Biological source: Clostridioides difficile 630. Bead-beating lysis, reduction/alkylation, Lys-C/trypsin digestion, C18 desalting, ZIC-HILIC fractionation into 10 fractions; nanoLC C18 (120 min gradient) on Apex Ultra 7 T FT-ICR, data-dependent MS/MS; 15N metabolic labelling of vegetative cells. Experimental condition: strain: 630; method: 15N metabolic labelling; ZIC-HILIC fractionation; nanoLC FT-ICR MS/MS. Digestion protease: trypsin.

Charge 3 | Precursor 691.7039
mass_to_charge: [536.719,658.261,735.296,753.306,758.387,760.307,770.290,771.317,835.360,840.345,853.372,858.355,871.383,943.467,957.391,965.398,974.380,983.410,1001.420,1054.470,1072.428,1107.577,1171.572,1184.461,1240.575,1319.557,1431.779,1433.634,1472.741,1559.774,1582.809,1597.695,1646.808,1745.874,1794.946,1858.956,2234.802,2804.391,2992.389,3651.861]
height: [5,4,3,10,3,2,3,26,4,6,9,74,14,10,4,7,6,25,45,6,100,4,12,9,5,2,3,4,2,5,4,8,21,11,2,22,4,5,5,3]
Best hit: LTLVSSTSIVEGGAHDVM(ox)LK (highly likely)
Calculated monoisotopic mass: 2072.0824 Da
Mass error: +3.6 ppm
Explained intensity: 19%
Backbone bonds with an ion: 8 of 19
Protein: Inositol-5'-monophosphate dehydrogenase (IMP dehydrogenase) (IMPDH) (IMPD) (guaB, Q185K9)
Position in protein: 475-494
Peak annotations: 758.387 [y6], 943.467 [y9], 1107.577 [y11-CH4SO], 1171.572 [y11], 1472.741 [y14], 1559.774 [y15], 1582.809 [y16-CH4SO], 1646.808 [y16], 1745.874 [y17], 1858.956 [y18]